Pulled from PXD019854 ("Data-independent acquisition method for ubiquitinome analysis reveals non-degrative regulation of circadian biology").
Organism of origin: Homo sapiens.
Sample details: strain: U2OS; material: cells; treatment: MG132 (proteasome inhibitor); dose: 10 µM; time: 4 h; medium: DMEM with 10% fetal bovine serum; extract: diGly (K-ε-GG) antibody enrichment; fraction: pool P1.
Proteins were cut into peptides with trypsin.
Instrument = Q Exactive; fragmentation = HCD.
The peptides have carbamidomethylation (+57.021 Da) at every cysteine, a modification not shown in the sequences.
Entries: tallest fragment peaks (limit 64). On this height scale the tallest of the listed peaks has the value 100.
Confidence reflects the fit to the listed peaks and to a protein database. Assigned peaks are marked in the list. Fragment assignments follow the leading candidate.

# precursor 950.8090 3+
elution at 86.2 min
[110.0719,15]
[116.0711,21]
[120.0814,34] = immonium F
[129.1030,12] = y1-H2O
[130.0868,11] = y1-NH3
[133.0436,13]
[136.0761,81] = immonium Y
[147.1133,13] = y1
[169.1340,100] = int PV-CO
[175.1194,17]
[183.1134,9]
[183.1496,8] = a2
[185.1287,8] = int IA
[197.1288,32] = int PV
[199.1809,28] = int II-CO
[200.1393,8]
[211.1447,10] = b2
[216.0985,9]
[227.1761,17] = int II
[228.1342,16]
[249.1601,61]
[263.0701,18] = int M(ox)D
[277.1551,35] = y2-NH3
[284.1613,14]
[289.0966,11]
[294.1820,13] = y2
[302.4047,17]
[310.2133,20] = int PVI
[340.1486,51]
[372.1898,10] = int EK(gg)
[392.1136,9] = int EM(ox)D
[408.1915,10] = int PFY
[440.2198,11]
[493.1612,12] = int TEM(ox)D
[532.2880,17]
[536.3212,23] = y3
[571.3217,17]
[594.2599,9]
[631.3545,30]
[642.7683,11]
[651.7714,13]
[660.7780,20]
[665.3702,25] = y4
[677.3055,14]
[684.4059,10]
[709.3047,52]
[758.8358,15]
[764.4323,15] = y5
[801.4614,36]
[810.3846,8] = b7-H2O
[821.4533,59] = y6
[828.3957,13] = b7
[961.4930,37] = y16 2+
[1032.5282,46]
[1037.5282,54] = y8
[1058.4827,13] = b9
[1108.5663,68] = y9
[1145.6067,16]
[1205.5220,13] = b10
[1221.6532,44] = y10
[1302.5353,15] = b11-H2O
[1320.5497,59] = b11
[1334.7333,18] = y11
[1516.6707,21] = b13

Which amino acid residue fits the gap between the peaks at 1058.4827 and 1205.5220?
It works out to 147.0393, which fits methionine (M) with oxidation (residue mass 147.0354).

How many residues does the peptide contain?
24 residues.

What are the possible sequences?
1. IPFYGSYTEM(ox)DPVIIASEGVEK(gg)FK 90%

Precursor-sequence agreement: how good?
With a calculated m/z of 950.8017, the error comes to +7.7 ppm.

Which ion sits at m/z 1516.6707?
For m/z 1516.6707, the assignment is b13: the first 13 residues (IPFYGSYTEMDPV), charge 1+.

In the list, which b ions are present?
b2, b7, b9, b10, b11 and b13.